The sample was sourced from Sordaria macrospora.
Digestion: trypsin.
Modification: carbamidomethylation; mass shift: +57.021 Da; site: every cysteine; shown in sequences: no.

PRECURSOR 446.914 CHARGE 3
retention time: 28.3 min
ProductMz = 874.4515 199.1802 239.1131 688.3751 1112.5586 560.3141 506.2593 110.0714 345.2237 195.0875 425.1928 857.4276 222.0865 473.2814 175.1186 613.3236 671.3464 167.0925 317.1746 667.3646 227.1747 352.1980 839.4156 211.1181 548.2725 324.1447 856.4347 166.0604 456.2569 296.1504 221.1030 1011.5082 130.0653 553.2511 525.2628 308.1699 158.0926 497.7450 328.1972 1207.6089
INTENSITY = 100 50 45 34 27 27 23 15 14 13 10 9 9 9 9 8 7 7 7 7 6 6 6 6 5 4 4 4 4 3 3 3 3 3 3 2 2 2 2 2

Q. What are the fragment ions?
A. 175.12 [y1 +R], 345.22 [y3 +GL], 473.28 [y4 +Q], 560.31 [y5 +S], 688.38 [y6 +Q], 874.45 [y7 +W], 1011.51 [y8 +H], 506.26 [y8^2], 1112.56 [y9 +T], 613.32 [y10^2 +I], 227.17 [b2 +LI], 158.09 [y1-17], 328.20 [y3-17], 456.26 [y4-17], 671.35 [y6-17], 856.43 [y7-18], 857.43 [y7-17], 497.75 [y8-17^2], 548.27 [y9-17^2], 317.17 [b5-18^2], 199.18 [a2], 211.12 [TH-28 internal], 221.10 [TH-18 internal], 239.11 [TH internal], 296.15 [HW-28 internal], 324.14 [HW internal], 352.20 [ITH internal], 425.19 [THW internal], 553.25 [THWQ internal], 110.07 [immonium H]

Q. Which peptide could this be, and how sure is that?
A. {"LITHWQSQGLR": "almost certain, 99%"}

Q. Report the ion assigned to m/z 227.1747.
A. The ion b2 gives the peak at m/z 227.1747; it corresponds to the first 2 residues (LI), charge 1+.